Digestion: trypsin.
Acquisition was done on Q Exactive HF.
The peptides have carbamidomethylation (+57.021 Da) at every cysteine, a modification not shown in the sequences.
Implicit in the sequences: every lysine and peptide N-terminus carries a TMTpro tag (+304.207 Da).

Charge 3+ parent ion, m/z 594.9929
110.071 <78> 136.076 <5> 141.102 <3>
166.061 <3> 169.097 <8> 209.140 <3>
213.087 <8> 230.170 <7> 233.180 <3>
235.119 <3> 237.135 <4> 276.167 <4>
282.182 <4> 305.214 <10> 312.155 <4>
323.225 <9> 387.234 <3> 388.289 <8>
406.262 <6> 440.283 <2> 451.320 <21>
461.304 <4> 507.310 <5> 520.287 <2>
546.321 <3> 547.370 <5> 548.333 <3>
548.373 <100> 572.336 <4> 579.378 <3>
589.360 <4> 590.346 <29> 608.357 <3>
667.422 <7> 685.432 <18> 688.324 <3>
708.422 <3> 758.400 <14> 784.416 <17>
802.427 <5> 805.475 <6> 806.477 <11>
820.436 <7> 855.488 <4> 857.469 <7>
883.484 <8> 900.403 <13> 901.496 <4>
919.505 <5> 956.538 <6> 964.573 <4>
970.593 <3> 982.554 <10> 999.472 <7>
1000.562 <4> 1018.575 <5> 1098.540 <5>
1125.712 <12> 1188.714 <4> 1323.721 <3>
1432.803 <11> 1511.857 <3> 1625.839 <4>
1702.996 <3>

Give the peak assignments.
451.320 y1 | 548.373 y2 | 685.432 y3 | 548.333 y7 2+ | 406.262 b1 | 507.310 b2 | 688.324 b3 | 900.403 b5 | 999.472 b6 | 1098.540 b7 | 667.422 y3-H2O | 590.346 b3-H3PO4 | 802.427 b5-H3PO4 | 901.496 b6-H3PO4 | 1000.562 b7-H3PO4 | 209.140 internal VH-CO | 213.087 internal PD | 235.119 internal HP | 237.135 internal VH | 312.155 internal PDV | 110.071 imm. H | 305.214 tag ion

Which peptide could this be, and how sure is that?
#1 TTT[Phospho]PDVVHPK	98%

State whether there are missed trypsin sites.
No site was missed.

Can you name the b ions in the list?
b1, b2, b3, b5, b6 and b7.

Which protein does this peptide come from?
Oxidation resistance protein 1 (Oxr1, Q4V8B0), residues 167 to 176.